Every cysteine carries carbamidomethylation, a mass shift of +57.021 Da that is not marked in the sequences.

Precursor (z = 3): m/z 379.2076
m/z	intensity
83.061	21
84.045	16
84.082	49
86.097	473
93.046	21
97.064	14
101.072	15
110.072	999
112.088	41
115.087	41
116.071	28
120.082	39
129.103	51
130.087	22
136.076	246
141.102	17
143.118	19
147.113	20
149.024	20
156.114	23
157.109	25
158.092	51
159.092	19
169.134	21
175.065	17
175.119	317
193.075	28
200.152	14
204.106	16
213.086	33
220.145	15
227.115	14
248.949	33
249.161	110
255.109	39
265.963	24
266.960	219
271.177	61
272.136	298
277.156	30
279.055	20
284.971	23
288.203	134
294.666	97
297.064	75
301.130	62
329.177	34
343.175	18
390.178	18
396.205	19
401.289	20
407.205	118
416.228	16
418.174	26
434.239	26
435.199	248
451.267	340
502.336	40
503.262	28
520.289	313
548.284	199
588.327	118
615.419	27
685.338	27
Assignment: RDYLHYIR [secure, 99%]
Explained intensity: 79%
Cleavages seen: 6 of 7
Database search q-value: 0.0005
Residues the ladder does not order: R1-D2
Labelled peaks: 110.072 [immonium H], 86.097 [immonium L/I], 451.267 [y3], 175.119 [y1], 520.289 [a4], 272.136 [b2], 435.199 [b3], 136.076 [immonium Y], 548.284 [b4], 288.203 [y2], 588.327 [y4], 407.205 [a3], 249.161 [int(YL-CO)], 294.666 [y4++], 301.130 [int(HY)], 271.177 [y2-NH3], 158.092 [y1-NH3], 112.088 [immonium R-NH3], 255.109 [b2-NH3], 277.156 [int(YL)], 685.338 [b5], 434.239 [y3-NH3], 418.174 [b3-NH3], 157.109 [y1-H2O], 343.175 [b5++]

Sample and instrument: Sample: Homo sapiens. Sample conditions: treatment: bait: dsDNA with 8-oxo-riboG. The proteins underwent trypsin digestion. Recorded with HCD fragmentation (instrument: Q Exactive).